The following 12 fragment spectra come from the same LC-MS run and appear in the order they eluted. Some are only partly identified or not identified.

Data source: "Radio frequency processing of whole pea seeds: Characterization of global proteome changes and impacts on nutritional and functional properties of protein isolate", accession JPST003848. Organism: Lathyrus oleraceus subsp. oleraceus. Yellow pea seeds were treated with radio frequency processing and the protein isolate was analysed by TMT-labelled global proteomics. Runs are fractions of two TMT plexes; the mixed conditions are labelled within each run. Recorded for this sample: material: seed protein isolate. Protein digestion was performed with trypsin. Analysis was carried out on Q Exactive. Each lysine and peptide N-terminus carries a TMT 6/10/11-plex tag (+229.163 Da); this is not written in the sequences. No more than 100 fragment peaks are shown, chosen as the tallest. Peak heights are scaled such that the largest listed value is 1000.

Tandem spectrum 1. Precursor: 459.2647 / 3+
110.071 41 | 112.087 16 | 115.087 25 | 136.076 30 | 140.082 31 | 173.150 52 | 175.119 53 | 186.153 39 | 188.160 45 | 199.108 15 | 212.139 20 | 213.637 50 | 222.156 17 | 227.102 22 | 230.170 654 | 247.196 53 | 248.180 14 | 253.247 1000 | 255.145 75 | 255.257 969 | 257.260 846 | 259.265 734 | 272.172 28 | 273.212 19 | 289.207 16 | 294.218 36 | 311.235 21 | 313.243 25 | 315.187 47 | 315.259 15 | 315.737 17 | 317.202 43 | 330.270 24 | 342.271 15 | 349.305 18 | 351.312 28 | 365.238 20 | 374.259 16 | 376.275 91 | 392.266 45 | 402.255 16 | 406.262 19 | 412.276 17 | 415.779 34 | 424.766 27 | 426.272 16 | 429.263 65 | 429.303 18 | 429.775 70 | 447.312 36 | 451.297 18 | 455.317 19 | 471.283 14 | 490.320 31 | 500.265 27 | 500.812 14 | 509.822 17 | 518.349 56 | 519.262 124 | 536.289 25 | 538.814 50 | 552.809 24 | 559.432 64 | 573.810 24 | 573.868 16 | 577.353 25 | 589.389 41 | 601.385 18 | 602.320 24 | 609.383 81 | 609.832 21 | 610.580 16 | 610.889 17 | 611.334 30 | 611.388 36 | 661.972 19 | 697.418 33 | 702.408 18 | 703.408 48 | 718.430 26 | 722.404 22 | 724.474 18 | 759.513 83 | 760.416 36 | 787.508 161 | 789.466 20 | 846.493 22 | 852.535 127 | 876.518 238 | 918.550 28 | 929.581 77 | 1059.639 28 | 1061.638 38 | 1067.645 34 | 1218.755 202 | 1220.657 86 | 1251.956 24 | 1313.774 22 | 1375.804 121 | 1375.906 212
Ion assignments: 175.119 is y1 | 272.172 is y2 | 500.265 is y4 | 429.263 is y5(2+) | 317.202 is b1 | 519.262 is b3 | 876.518 is b4 | 552.809 is b6(2+) | 255.145 is y2-NH3 | 289.207 is a1 | 112.087 is imm(R-NH3) | 230.170 is intact tag
Proposed peptides:
- SSDKPMPR (medium, 65%)

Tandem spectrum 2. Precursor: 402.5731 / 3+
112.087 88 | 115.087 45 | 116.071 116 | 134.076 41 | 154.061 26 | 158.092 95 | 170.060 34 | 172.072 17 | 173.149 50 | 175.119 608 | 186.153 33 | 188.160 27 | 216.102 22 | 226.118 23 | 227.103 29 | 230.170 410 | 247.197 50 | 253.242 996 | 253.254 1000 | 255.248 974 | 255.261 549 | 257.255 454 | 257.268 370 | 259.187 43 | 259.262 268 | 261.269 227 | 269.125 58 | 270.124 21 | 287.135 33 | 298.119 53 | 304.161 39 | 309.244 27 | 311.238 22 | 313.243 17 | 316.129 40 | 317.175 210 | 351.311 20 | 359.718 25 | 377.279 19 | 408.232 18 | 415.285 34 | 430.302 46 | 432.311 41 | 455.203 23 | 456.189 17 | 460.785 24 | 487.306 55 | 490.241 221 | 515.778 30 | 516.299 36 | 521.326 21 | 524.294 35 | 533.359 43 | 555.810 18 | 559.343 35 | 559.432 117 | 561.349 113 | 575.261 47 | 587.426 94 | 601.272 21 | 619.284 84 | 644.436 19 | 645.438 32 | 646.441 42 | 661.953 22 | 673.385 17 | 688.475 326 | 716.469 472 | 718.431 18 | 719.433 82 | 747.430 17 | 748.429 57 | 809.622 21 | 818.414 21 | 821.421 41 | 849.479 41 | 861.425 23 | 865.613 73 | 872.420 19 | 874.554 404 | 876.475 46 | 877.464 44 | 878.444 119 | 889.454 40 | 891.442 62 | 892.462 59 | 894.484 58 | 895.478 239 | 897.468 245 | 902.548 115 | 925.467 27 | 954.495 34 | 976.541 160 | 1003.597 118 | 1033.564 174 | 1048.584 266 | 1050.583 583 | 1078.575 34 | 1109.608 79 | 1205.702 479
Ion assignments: no ion series assigned
Proposed peptides: none found

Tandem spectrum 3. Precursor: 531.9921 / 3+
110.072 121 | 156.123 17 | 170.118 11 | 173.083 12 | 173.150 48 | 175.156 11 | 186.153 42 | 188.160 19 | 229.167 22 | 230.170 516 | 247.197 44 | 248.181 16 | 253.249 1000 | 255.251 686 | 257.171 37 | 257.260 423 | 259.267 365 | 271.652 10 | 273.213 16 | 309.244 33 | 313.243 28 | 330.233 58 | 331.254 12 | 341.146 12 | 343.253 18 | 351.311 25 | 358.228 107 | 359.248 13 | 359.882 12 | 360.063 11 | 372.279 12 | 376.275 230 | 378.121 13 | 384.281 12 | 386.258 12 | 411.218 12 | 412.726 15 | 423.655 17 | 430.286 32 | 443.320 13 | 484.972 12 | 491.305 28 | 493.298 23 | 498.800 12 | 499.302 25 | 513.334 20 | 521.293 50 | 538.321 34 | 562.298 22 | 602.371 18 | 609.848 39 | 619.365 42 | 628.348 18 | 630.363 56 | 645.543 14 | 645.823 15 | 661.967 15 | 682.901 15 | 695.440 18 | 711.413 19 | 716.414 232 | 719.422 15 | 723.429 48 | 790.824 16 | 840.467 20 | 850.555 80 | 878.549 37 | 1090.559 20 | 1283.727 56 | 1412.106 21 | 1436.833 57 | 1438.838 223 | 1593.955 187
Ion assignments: 376.275 is y1 | 491.305 is y2 | 619.365 is y3 | 716.414 is y4 | 358.228 is b1 | 521.293 is b2 | 878.549 is b3 | 609.848 is b6(2+) | 359.248 is y1-NH3 | 330.233 is a1 | 493.298 is a2 | 850.555 is a3 | 1593.955 is precursor | 230.170 is intact tag
Proposed peptides:
- QYKPQDK (fairly high, 95%)
Calculated monoisotopic mass: 1592.9495 Da | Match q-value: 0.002

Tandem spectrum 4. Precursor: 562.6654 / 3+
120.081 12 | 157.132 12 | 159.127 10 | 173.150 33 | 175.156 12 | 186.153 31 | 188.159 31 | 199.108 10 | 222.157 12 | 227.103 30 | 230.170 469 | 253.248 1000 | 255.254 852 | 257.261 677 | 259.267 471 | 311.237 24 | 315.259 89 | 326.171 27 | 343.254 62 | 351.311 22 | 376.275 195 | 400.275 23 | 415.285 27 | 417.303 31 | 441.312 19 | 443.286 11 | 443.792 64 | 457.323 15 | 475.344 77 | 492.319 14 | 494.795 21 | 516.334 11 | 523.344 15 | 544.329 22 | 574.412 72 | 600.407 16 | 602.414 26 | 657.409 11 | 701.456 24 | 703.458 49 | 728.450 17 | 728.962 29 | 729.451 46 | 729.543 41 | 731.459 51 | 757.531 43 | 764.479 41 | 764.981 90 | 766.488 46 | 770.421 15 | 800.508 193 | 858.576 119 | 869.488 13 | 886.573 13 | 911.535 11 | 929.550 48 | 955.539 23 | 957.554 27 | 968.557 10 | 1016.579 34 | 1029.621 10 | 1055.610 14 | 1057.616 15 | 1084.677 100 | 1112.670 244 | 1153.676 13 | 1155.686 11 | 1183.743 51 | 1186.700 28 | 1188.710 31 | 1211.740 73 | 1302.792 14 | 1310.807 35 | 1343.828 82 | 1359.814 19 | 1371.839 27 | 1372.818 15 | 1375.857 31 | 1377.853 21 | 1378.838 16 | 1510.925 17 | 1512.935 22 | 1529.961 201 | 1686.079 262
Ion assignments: 376.275 is y1 | 523.344 is y2 | 1016.579 is b5 | 120.081 is imm(F) | 230.170 is intact tag
Proposed peptides:
- EKGNEFFK (very low, 30%)
Probably mixed in: IGKEPEVVK, charge 3, m/z 562.70; its peaks: 400.275 is b2 | 475.344 is y2 | 574.412 is y3 | 703.458 is y4 | 757.531 is b3 | 800.508 is y5 | 886.573 is b4 | 929.550 is y6 | 1112.670 is b6 | 1211.740 is b7 | 1310.807 is b8 | 1343.828 is y8

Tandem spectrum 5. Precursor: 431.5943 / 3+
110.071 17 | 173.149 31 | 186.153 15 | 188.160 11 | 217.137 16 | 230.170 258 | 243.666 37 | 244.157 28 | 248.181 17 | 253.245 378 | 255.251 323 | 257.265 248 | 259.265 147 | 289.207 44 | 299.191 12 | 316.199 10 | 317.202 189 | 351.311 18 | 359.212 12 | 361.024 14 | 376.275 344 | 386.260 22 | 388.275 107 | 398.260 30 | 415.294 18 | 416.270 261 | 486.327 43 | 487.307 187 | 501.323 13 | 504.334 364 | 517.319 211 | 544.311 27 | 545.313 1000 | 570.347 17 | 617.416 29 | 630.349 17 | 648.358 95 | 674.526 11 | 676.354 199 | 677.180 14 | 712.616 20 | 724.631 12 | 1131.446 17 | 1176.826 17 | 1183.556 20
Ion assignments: 376.275 is y1 | 504.334 is y2 | 617.416 is y3 | 317.202 is b1 | 416.270 is b2 | 545.313 is b3 | 676.354 is b4 | 486.327 is y2-H2O | 487.307 is y2-NH3 | 244.157 is y2-NH3(2+) | 398.260 is b2-H2O | 289.207 is a1 | 388.275 is a2 | 517.319 is a3 | 648.358 is a4 | 230.170 is intact tag
Proposed peptides:
- SVEMIQK (fairly high, 95%)
Calculated monoisotopic mass: 1291.7576 Da | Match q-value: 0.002

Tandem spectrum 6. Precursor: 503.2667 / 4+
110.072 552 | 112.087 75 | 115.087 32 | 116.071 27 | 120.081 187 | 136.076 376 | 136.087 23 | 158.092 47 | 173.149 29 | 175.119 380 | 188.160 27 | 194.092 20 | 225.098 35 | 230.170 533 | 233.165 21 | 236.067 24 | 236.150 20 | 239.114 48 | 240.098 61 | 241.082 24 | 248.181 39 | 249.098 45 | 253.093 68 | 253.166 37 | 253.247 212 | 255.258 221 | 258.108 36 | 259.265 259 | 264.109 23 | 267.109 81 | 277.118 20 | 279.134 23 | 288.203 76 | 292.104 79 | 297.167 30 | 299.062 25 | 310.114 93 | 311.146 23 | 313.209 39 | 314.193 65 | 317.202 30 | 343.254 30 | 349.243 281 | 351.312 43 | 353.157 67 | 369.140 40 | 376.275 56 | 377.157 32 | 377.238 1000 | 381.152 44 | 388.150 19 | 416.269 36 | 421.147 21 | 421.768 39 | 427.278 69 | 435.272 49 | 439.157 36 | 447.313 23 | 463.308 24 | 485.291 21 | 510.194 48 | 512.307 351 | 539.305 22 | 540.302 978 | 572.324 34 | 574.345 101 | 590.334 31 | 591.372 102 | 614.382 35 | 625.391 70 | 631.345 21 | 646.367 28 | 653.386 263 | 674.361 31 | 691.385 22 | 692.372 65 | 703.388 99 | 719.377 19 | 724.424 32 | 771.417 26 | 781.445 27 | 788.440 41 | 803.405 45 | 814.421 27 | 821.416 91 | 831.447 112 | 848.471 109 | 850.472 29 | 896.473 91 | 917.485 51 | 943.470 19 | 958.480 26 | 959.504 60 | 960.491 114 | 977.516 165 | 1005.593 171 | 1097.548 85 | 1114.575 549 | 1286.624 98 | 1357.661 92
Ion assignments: no ion series assigned
Proposed peptides: not identified

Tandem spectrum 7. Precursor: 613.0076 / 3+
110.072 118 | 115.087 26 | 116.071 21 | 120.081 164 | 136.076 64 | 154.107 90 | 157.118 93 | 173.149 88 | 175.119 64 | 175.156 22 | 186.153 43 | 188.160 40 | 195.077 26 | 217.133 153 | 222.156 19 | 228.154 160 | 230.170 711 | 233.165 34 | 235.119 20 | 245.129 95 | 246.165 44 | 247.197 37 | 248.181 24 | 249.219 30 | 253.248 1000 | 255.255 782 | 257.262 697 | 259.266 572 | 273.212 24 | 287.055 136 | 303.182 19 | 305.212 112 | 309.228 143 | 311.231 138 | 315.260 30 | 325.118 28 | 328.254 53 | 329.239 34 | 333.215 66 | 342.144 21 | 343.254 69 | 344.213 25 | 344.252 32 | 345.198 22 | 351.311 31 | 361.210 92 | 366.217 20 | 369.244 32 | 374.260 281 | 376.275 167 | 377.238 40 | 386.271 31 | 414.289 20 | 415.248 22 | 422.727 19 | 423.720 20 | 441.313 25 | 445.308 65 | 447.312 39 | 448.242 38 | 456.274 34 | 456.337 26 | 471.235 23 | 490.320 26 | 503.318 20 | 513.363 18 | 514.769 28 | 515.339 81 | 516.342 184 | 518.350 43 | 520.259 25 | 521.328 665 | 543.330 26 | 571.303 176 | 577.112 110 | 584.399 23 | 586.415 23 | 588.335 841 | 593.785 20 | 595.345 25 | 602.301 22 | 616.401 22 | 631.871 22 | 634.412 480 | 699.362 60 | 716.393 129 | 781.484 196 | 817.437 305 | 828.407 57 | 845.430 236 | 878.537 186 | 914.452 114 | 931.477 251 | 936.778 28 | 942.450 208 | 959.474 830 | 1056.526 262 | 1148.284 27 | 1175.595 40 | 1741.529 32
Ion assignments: no ion series assigned
Proposed peptides: unassigned

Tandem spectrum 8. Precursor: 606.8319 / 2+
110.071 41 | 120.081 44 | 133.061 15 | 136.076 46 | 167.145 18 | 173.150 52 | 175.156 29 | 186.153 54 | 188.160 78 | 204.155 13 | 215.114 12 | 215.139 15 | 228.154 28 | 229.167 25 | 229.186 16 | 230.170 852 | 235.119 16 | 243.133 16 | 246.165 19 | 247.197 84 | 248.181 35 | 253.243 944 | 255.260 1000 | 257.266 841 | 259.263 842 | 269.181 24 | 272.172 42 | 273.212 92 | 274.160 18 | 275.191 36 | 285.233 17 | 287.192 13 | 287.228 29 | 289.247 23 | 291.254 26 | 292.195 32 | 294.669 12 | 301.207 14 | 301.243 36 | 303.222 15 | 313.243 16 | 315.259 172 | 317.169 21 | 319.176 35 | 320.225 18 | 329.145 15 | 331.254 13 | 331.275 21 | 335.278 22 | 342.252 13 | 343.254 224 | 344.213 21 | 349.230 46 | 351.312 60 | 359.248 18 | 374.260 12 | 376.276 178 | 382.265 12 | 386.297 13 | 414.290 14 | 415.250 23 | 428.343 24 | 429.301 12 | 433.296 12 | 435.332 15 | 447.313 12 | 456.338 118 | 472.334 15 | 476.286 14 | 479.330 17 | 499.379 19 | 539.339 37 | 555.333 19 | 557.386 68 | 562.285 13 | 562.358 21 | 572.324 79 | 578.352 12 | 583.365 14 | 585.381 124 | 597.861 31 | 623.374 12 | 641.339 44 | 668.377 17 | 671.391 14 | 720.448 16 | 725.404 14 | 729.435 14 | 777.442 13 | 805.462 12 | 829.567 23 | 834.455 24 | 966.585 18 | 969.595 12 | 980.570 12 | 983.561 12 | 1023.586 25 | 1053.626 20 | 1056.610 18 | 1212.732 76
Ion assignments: 641.339 is y5 | 343.254 is b1 | 572.324 is b3 | 671.391 is b4 | 834.455 is b5 | 215.114 is y2-NH3 | 315.259 is a1 | 429.301 is a2 | 120.081 is imm(F) | 136.076 is imm(Y) | 230.170 is intact tag
Proposed peptides:
- INDVYFGR (very low, 35%)

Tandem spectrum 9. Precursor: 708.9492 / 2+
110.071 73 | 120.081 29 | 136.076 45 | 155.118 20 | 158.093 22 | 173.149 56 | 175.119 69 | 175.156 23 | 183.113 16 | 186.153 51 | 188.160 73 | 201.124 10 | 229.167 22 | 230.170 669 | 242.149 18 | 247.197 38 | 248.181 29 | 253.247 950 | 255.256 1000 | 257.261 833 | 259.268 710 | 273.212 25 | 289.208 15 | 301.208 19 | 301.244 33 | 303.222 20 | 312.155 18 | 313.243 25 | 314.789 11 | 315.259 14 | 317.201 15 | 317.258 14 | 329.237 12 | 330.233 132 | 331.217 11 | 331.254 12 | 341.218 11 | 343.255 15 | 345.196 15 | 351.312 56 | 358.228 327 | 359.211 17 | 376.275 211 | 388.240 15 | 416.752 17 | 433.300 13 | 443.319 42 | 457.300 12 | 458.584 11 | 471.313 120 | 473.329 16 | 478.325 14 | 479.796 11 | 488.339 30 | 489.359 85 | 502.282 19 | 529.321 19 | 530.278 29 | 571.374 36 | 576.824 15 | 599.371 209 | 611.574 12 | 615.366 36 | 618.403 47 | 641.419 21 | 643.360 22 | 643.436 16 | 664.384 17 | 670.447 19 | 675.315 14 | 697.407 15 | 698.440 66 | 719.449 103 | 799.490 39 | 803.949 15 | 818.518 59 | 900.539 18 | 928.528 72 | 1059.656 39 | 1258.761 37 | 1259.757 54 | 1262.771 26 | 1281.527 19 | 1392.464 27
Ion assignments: 376.275 is y1 | 489.359 is y2 | 618.403 is y3 | 818.518 is y5 | 1059.656 is y7 | 358.228 is b1 | 471.313 is b2 | 599.371 is b3 | 799.490 is b5 | 928.528 is b6 | 330.233 is a1 | 443.319 is a2 | 571.374 is a3 | 900.539 is a6 | 230.170 is intact tag
Proposed peptides:
- QLQTVELK (low, 40%)
- QLQVTELK (very low, 30%)

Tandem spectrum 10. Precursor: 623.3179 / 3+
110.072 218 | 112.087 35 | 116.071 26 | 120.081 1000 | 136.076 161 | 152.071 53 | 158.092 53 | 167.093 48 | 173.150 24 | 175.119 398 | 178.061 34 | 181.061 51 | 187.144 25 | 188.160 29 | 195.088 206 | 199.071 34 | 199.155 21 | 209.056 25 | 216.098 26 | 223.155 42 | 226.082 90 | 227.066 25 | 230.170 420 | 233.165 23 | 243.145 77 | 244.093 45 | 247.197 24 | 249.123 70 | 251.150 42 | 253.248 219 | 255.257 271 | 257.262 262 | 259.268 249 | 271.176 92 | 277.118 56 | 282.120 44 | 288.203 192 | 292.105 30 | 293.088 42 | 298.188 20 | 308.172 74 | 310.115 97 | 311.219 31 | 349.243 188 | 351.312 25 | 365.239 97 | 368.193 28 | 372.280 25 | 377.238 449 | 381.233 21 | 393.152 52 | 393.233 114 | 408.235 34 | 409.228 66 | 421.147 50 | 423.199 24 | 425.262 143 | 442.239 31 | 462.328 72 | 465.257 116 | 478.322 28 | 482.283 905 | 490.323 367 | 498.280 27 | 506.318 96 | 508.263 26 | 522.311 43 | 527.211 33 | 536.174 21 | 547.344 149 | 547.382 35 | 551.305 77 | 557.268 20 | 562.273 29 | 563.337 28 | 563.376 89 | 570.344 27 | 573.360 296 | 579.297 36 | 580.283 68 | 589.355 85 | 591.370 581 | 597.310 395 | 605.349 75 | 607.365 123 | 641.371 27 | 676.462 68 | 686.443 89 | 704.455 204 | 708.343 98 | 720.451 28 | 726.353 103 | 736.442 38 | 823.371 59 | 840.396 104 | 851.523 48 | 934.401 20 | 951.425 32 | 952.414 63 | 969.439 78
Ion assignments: no ion series assigned
Proposed peptides: unknown

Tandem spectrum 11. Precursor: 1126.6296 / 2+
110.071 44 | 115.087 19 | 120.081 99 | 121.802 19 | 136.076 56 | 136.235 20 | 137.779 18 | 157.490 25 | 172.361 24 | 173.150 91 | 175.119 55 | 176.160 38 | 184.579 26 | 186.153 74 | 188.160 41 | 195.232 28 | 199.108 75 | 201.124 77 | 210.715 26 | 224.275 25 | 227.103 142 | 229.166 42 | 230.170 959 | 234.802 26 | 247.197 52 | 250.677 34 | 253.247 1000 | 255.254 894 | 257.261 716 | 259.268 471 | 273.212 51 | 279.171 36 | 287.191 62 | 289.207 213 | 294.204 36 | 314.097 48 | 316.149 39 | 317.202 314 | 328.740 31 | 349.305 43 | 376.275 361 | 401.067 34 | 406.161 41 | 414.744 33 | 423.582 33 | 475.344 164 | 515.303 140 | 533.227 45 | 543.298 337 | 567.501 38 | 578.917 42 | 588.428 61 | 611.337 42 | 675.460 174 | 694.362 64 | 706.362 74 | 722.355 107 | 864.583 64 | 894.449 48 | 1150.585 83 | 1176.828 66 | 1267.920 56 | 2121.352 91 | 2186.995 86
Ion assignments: no ion series assigned
Proposed peptides: no confident match

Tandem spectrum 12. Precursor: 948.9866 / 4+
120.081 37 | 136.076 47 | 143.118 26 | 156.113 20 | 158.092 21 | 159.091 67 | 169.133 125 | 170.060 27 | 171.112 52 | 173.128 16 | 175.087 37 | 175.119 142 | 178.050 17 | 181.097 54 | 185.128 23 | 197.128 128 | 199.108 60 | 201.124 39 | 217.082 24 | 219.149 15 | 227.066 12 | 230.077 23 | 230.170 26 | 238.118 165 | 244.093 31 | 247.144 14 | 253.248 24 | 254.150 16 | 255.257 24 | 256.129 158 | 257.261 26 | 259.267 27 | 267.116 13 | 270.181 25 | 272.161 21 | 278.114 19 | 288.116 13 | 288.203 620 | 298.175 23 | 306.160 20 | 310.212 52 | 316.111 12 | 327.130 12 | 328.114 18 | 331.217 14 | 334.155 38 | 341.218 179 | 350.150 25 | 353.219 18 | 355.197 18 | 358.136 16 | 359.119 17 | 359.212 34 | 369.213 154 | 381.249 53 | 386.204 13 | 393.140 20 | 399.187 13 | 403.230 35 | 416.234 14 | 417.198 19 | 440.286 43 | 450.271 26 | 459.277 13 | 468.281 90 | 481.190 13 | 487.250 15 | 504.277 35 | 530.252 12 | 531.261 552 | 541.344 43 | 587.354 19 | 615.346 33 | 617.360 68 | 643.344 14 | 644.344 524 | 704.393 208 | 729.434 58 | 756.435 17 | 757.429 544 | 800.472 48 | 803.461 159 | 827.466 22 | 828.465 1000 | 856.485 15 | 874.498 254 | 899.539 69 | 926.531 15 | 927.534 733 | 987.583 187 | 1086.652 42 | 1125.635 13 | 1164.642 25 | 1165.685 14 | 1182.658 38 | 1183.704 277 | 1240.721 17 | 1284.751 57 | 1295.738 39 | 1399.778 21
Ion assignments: no ion series assigned
Proposed peptides: not identified